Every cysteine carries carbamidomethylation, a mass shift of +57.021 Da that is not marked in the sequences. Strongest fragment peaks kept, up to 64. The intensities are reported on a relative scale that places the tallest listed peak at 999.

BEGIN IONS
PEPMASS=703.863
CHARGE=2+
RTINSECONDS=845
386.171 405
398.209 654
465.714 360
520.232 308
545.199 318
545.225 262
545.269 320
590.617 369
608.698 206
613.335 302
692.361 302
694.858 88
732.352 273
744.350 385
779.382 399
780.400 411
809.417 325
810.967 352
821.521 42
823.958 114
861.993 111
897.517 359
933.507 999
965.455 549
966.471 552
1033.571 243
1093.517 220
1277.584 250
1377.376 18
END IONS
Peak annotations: 398.209 [y3 +HNK], 692.361 [y5 +FF], 779.382 [y6 +S], 965.455 [y7 +W], 1093.517 [y8 +Q], 694.858 [precursor-H2O++]
Peptide candidates:
* LSIQWSFFHNK (0.99)
Formula: C68H95N17O16 | Monoisotopic mass: 1405.7143 Da | Explained intensity: 23% | Species: Mus musculus | Neutral mass: 1405.711 Da

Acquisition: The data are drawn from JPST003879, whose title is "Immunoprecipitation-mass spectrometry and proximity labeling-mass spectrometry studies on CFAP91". Sample: Mus musculus. Sample details: method: nanoLC-MS/MS, timsTOF Pro. Digestion enzyme: trypsin.